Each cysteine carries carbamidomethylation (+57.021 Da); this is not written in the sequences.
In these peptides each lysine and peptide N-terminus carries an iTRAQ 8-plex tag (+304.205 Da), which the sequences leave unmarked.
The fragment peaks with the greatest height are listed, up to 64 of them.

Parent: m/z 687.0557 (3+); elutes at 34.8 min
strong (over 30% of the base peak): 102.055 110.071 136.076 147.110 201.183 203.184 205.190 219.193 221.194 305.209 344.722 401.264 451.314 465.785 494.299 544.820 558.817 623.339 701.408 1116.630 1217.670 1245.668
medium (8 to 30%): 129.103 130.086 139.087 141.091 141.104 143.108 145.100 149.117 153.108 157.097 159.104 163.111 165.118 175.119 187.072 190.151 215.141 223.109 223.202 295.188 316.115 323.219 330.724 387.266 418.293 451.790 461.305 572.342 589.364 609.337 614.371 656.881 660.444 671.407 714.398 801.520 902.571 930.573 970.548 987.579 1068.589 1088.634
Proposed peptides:
1. RQVLEGEEISYK: 0.99
PTMs: only the fixed ones; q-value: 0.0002; Species: Capra hircus; Neutral mass: 2058.145 Da; Residues whose order the peaks leave open: none
Peak identities:
623.339	b8^2
558.817	b7^2
451.314	y1
102.055	imm(E)
136.076	imm(Y)
465.785	b5^2
494.299	b6^2
1245.668	b8
701.408	y3
401.264	b4^2
1116.630	b7
1217.670	a8
344.722	b3^2
305.209	whole tag
930.573	b5
614.371	y2
671.407	b3-NH3
572.342	b2-NH3
714.398	b10-H2O^2
1088.634	a7
987.579	b6
295.188	b2^2
187.072	internal-EG
801.520	b4
461.305	b1
970.548	b6-NH3
660.444	a3
902.571	a5
589.364	b2

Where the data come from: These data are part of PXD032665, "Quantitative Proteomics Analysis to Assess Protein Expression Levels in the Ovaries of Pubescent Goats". This sample is of Capra hircus origin. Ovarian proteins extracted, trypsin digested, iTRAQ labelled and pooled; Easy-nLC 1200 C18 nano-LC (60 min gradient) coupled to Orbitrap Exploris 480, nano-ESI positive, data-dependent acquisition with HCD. Recorded for this sample: strain: Anhui white goat; material: ovary; itraq mix: prepubertal and pubertal ovaries. Digestion enzyme: trypsin.